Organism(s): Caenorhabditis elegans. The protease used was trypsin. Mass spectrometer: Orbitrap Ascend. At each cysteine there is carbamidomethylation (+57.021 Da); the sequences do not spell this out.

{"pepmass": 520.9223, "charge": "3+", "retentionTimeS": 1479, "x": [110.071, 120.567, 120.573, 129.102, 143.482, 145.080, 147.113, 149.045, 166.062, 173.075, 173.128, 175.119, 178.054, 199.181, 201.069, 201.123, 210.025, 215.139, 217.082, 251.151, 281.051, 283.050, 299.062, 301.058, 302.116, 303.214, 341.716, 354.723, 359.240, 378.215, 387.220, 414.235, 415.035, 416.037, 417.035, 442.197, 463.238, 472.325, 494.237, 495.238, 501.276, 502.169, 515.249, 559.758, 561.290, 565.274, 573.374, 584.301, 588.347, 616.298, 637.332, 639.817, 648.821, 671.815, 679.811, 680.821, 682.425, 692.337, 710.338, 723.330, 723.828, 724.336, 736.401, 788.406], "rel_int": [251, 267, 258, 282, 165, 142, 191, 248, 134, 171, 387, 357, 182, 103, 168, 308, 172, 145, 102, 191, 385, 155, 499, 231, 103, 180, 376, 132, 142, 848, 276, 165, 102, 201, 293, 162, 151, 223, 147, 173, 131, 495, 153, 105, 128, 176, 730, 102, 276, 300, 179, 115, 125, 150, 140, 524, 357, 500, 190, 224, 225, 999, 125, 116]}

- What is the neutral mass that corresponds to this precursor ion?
  1559.745 Da, obtained as 3 × (m/z − 1.00728).

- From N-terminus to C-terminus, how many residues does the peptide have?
  Length: 12 residues.

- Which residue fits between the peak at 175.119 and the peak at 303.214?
  It works out to 128.095, which fits lysine (K) (residue mass 128.095).

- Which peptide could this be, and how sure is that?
  * LSELEHM(+15.99)CLEKR (99%)

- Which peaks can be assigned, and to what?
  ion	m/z
y1	175.119
y2	303.214
y7 2+	495.238
y8 2+	559.758
y9 2+	616.298
y10 2+	680.821
y11 2+	724.336
b2	201.123
y6-CH4SO	788.406
y7-CH4SO 2+	463.238
y9-CH4SO 2+	584.301
y10-CH4SO 2+	648.821
y10-H2O 2+	671.815
y11-CH4SO 2+	692.337
a2	173.128
p-NH3 3+	515.249
Imm-H	110.071

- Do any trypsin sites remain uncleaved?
  1, namely after K11.

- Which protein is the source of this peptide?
  Chromosome condensation protein dpy-27 (dpy-27, P48996), residues 953 to 964.

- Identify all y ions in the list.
  y1, y2, y7, y8, y9, y10 and y11.